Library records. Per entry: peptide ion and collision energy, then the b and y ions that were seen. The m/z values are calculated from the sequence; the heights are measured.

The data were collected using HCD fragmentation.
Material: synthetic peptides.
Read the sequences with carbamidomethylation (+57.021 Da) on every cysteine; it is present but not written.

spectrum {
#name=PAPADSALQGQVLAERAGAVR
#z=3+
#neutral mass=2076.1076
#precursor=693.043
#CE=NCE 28
[169.097,452] "b2"
[175.119,71] "y1"
[266.150,21] "b3"
[337.187,37] "b4"
[452.214,83] "b5"
[471.778,24] "y9 2+"
[539.246,28] "b6"
[610.283,25] "b7"
[613.852,262] "y12 2+"
[677.881,310] "y13 2+"
[734.423,367] "y14 2+"
[769.942,200] "y15 2+"
[813.458,410] "y16 2+"
[870.971,477] "y17 2+"
[906.490,436] "y18 2+"
[955.016,999] "y19 2+"
[990.535,147] "y20 2+"
}

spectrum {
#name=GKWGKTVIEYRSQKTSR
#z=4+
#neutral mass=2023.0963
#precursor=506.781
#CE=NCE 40
[175.119,447] "y1"
[186.124,449] "b2"
[262.151,56] "y2"
[363.199,125] "y3"
[372.203,160] "b3"
[423.230,46] "y10 3+"
[429.224,57] "b4"
[431.746,42] "y7 2+"
[491.294,68] "y4"
[513.278,816] "y8 2+"
[557.319,69] "b5"
[577.799,752] "y9 2+"
[617.336,32] "b16 3+"
[619.352,42] "y5"
[634.341,999] "y10 2+"
[658.367,43] "b6"
[683.875,501] "y11 2+"
[706.384,201] "y6"
[734.399,719] "y12 2+"
[757.436,53] "b7"
[798.447,79] "y13 2+"
[826.958,278] "y14 2+"
}

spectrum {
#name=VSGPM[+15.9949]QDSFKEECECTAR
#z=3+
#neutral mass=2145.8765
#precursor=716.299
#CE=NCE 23
[175.119,29] "y1"
[187.108,270] "b2"
[398.657,22] "y6 2+"
[488.217,19] "b5"
[507.234,71] "y4"
[591.748,145] "y9 2+"
[611.774,31] "b11 2+"
[616.276,29] "b6"
[636.277,87] "y5"
[665.282,82] "y10 2+"
[676.295,135] "b12 2+"
[708.798,308] "y11 2+"
[731.303,26] "b7"
[766.311,274] "y12 2+"
[796.308,172] "y6"
[830.341,211] "y13 2+"
[903.858,132] "y14 2+"
[925.350,68] "y7"
[952.385,208] "y15 2+"
[965.403,31] "b9"
[980.895,999] "y16 2+"
[1024.411,516] "y17 2+"
[1054.393,95] "y8"
}

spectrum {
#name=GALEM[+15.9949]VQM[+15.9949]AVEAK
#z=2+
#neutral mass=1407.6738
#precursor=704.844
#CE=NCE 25
[147.113,288] "y1"
[218.150,661] "y2"
[242.150,478] "b3"
[347.193,892] "y3"
[371.193,387] "b4"
[446.261,286] "y4"
[517.298,328] "y5"
[518.228,268] "b5"
[519.752,392] "y9 2+"
[584.273,707] "y10 2+"
[617.296,497] "b6"
[640.815,799] "y11 2+"
[664.333,478] "y6"
[676.333,81] "y12 2+"
[745.355,111] "b7"
[792.392,982] "y7"
[891.460,709] "y8"
[892.390,105] "b8"
[963.427,120] "b9"
[1038.496,999] "y9"
[1062.496,371] "b10"
[1167.538,544] "y10"
[1191.538,237] "b11"
[1262.576,127] "b12"
[1280.622,43] "y11"
}

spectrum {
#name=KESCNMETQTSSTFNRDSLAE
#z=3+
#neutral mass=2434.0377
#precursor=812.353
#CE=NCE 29
[148.060,999] "y1"
[219.098,746] "y2"
[440.170,91] "b7 2+"
[605.247,160] "b10 2+"
[619.250,94] "b5"
[690.342,83] "y6"
[750.291,207] "b6"
[804.385,291] "y7"
[879.333,266] "b7"
[951.453,328] "y8"
[980.381,205] "b8"
[1052.439,502] "b18 2+"
[1108.440,165] "b9"
[1108.981,365] "b19 2+"
[1139.533,257] "y10"
[1144.500,107] "b20 2+"
[1226.565,185] "y11"
}

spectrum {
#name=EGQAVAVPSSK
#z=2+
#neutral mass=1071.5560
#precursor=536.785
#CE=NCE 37
[147.113,24] "y1"
[187.071,11] "b2"
[234.145,104] "y2"
[315.130,96] "b3"
[321.177,77] "y3"
[386.167,42] "b4"
[418.230,999] "y4"
[485.235,6] "b5"
[517.298,105] "y5"
[556.273,9] "b6"
[588.335,226] "y6"
[687.404,118] "y7"
[758.441,87] "y8"
[886.499,2] "y9"
}

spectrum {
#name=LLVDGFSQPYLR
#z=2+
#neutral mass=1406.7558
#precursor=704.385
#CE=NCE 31
[175.119,407] "y1"
[227.175,999] "b2"
[288.203,42] "y2"
[326.244,91] "b3"
[441.271,51] "b4"
[451.266,32] "y3"
[548.319,446] "y4"
[591.301,60] "y10 2+"
[676.378,130] "y5"
[763.410,405] "y6"
[910.478,155] "y7"
[967.500,409] "y8"
[1082.526,684] "y9"
[1181.595,498] "y10"
[1294.679,35] "y11"
}

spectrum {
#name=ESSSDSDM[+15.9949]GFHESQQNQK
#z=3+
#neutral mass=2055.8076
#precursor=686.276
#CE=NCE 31
[147.113,64] "y1"
[217.082,140] "b2"
[389.214,69] "y3"
[499.736,94] "y8 2+"
[601.781,201] "y10 2+"
[675.299,273] "y11 2+"
[732.363,162] "y6"
[732.812,264] "y12 2+"
[776.328,999] "y13 2+"
[833.842,645] "y14 2+"
[861.406,113] "y7"
[877.358,473] "y15 2+"
[920.874,452] "y16 2+"
[964.390,95] "y17 2+"
[998.465,75] "y8"
}

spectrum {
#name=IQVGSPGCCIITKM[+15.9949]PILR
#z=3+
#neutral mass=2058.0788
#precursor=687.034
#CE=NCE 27
[175.119,40] "y1"
[242.150,795] "b2"
[288.203,8] "y2"
[341.218,110] "b3"
[387.239,3] "y6 2+"
[398.240,11] "b4"
[437.763,10] "y7 2+"
[485.272,24] "b5"
[494.305,8] "y8 2+"
[498.340,56] "y4"
[630.862,10] "y10 2+"
[645.375,44] "y5"
[710.877,28] "y11 2+"
[739.388,22] "y12 2+"
[773.470,27] "y6"
[787.914,654] "y13 2+"
[831.430,133] "y14 2+"
[859.941,616] "y15 2+"
[874.518,77] "y7"
[886.449,3] "b16 2+"
[909.475,999] "y16 2+"
[959.407,4] "b9"
[973.505,26] "y17 2+"
[987.602,49] "y8"
[1100.686,17] "y9"
[1260.717,15] "y10"
[1477.769,3] "y12"
}

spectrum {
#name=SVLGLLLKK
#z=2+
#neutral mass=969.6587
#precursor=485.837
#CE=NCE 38
[147.113,194] "y1"
[187.108,935] "b2"
[275.208,633] "y2"
[300.192,40] "b3"
[307.734,27] "y5 2+"
[336.244,33] "y6 2+"
[357.213,51] "b4"
[388.292,403] "y3"
[392.786,138] "y7 2+"
[470.297,23] "b5"
[501.376,293] "y4"
[614.460,165] "y5"
[671.481,999] "y6"
[784.565,917] "y7"
[883.634,9] "y8"
}

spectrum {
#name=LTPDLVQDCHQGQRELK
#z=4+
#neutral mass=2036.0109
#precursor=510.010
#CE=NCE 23
[147.113,5] "y1"
[215.139,146] "b2"
[260.197,14] "y2"
[385.861,18] "y9 3+"
[466.890,9] "y11 3+"
[498.273,3] "y8 2+"
[499.912,5] "y12 3+"
[537.607,11] "y13 3+"
[575.949,14] "y14 3+"
[578.288,27] "y9 2+"
[593.281,4] "b15 3+"
[608.300,999] "y15 3+"
[635.802,13] "y10 2+"
[641.983,45] "y16 3+"
[699.831,50] "y11 2+"
[749.365,31] "y12 2+"
[805.907,46] "y13 2+"
[863.420,30] "y14 2+"
}

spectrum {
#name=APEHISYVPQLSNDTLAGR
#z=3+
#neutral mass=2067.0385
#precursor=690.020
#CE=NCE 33
[169.097,39] "b2"
[175.119,86] "y1"
[232.140,113] "y2"
[298.140,8] "b3"
[303.178,163] "y3"
[399.693,35] "b7 2+"
[416.262,139] "y4"
[417.209,13] "y8 2+"
[435.199,88] "b4"
[449.227,58] "b8 2+"
[497.753,42] "b9 2+"
[517.309,436] "y5"
[537.781,14] "y10 2+"
[548.283,233] "b5"
[561.783,42] "b10 2+"
[586.307,457] "y11 2+"
[618.325,25] "b11 2+"
[632.336,237] "y6"
[635.315,118] "b6"
[661.841,13] "b12 2+"
[746.379,387] "y7"
[798.378,356] "b7"
[833.411,999] "y8"
[897.446,900] "b8"
[946.495,651] "y9"
[994.499,16] "b9"
[1074.554,126] "y10"
[1122.558,105] "b10"
[1171.607,180] "y11"
}

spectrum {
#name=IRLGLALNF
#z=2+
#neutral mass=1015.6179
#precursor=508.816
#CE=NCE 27
[166.086,414] "y1"
[270.192,58] "b2"
[280.129,414] "y2"
[312.713,54] "b6 2+"
[369.255,55] "b7 2+"
[383.277,19] "b3"
[393.213,34] "y3"
[426.277,61] "b8 2+"
[553.382,215] "b5"
[624.419,934] "b6"
[737.503,999] "b7"
[747.440,19] "y7"
[851.546,592] "b8"
}

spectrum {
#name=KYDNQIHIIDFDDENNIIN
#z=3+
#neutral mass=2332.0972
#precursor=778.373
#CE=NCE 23
[133.061,335] "y1"
[246.145,334] "y2"
[407.193,23] "b3"
[506.764,40] "b8 2+"
[563.306,51] "b9 2+"
[620.820,38] "b10 2+"
[694.354,47] "b11 2+"
[751.867,124] "b12 2+"
[762.378,37] "b6"
[809.381,122] "b13 2+"
[842.912,29] "y14 2+"
[873.902,225] "b14 2+"
[930.924,297] "b15 2+"
[987.945,999] "b16 2+"
[1044.487,768] "b17 2+"
[1101.029,129] "b18 2+"
}